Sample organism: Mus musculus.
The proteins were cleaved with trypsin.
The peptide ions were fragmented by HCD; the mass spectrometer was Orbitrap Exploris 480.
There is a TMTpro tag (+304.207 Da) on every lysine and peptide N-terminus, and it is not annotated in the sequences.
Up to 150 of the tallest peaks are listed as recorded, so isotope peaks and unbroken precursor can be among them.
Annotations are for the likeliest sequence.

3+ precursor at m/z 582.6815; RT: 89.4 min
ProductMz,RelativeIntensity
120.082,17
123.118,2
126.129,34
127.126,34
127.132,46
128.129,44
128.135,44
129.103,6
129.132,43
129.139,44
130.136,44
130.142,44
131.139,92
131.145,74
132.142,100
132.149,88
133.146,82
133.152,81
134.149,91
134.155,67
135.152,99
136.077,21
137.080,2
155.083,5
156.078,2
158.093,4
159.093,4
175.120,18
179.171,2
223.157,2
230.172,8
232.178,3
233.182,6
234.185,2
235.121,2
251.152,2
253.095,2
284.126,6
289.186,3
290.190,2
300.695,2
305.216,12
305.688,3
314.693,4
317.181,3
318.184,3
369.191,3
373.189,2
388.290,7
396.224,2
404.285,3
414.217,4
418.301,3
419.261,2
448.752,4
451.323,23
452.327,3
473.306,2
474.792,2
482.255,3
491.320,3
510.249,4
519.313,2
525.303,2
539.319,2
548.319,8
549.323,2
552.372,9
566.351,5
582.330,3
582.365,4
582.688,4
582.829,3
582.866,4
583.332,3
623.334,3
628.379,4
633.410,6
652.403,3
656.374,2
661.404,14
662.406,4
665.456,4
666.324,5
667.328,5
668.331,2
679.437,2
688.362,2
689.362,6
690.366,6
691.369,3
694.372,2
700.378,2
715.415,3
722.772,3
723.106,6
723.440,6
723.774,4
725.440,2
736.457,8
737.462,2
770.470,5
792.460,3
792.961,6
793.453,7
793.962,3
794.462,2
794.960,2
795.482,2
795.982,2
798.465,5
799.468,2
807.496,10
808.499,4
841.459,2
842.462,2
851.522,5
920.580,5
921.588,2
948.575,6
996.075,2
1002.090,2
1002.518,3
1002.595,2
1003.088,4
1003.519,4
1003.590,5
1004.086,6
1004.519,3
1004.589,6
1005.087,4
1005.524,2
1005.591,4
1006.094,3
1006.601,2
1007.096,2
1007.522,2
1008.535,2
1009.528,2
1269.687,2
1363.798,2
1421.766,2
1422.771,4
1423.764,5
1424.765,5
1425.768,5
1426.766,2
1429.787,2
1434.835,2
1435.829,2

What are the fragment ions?
451.323 is y1; 552.372 is y2; 665.456 is y3; 851.522 is y5; 948.575 is y6; 474.792 is y6++; 628.379 is y9++; 548.319 is b2; 661.404 is b3; 798.465 is b4; 633.410 is a3; 770.470 is a4; 284.126 is PGE internal; 159.093 is imm W; 305.216 is cleaved tag; 126.129 is tag reporter; 127.126 is tag reporter; 127.132 is tag reporter; 128.129 is tag reporter; 128.135 is tag reporter; 129.132 is tag reporter; 129.139 is tag reporter; 130.136 is tag reporter; 130.142 is tag reporter; 131.139 is tag reporter; 131.145 is tag reporter; 132.142 is tag reporter; 132.149 is tag reporter; 133.146 is tag reporter; 133.152 is tag reporter; 134.149 is tag reporter; 134.155 is tag reporter; 135.152 is tag reporter; 452.327 is y1 13C; 549.323 is b2 13C; 662.406 is b3 13C; 799.468 is b4 13C

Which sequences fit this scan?
#1 WGLHPGELTK: high

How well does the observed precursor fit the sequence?
By calculation the m/z is 582.6780, which means an error of +6.0 ppm.

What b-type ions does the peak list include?
b2, b3 and b4.

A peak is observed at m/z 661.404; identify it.
The ion observed at m/z 661.404 is b3. It represents the first 3 residues (WGL), charge 1+.

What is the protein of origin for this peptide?
Retinoic acid-induced protein 1 (Rai1, Q61818), residues 741 to 750.